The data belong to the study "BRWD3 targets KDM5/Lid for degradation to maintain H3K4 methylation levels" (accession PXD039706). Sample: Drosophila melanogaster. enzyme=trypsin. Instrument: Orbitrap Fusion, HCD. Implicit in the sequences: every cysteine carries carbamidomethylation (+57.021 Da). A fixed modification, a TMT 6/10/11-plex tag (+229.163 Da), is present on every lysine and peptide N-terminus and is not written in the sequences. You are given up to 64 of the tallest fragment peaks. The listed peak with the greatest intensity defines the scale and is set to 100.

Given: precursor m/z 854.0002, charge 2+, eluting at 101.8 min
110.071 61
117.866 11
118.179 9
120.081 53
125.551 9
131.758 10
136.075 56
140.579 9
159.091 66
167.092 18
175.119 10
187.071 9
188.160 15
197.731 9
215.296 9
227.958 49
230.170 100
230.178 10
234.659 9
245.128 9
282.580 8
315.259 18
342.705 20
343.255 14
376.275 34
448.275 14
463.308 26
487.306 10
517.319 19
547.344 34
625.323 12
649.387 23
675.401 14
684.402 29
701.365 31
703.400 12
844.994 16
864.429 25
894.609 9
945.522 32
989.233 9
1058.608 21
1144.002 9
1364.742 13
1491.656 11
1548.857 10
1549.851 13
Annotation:
376.28	y1 +K
463.31	y2 +S
649.39	y3 +W
1364.74	y9
343.26	b1 +L
517.32	b3 +SS
703.40	b4 +W
945.52	b6 +LE
1058.61	b7 +L
315.26	a1
675.40	a4
844.99	prec-H2O^2
159.09	Imm-W
230.17	cleaved tag
Sequences that fit:
1. LSSWLELWSK	very strong
Modified residues: only the fixed ones
Molecular formula: C76[13C]8H129N15[15N]2O20
Theoretical neutral mass: 1705.9809 Da
Mass error: +2.9 ppm
Bond coverage: 7 of 9
From protein: J domain-containing protein CG6693 (CG6693, Q9VGR7)
Position in protein: 94-103
Precursor neutral mass: 1705.986 Da
Residues the ladder does not order: L5-E6